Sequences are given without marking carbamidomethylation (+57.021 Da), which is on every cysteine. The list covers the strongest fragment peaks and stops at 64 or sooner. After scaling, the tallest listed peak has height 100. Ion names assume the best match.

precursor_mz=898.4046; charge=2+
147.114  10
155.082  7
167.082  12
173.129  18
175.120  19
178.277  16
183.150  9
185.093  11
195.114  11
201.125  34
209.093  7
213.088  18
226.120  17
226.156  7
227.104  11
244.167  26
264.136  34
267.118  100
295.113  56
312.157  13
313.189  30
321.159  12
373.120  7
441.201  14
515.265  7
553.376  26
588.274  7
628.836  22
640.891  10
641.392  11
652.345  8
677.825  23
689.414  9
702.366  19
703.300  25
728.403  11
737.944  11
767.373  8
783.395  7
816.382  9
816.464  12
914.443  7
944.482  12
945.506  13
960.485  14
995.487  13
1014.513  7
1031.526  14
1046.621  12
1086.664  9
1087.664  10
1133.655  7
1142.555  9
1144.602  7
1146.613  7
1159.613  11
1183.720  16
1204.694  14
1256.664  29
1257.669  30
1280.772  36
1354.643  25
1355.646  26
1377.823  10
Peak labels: y1 (147.114); y2-H2O (226.156); y2 (244.167); a2 (267.118); b2 (295.113); int PDV (312.157); y3-H3PO4 (313.189); int PDVE (441.201); int PDVEF (588.274); y11-H3PO4^2 (628.836); y5 (652.345); y11^2 (677.825); y12-H3PO4^2 (702.366); int PDVEFD (703.300); y6 (767.373); y7-H3PO4 (816.464); y7 (914.443); y8-H3PO4 (945.506); y9 (1142.555); y10-H3PO4 (1159.613); y11-H3PO4 (1256.664); y11-H3PO4 iso1 (1257.669); y11 (1354.643); y11 iso1 (1355.646)
Peptide call: MYFPDVEFDIKS[Phospho]PK
Confidence: 99%
PTMs: phosphorylation on S12
Chemical formula: C81H119N16O26PS
Theoretical neutral mass: 1794.7940 Da
Bond coverage: 8 of 13
Measured neutral mass: 1794.795 Da

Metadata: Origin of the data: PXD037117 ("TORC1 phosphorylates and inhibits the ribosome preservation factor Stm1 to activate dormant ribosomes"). Organisms in this study: Saccharomyces cerevisiae and Homo sapiens. Data were collected on Orbitrap Fusion Lumos.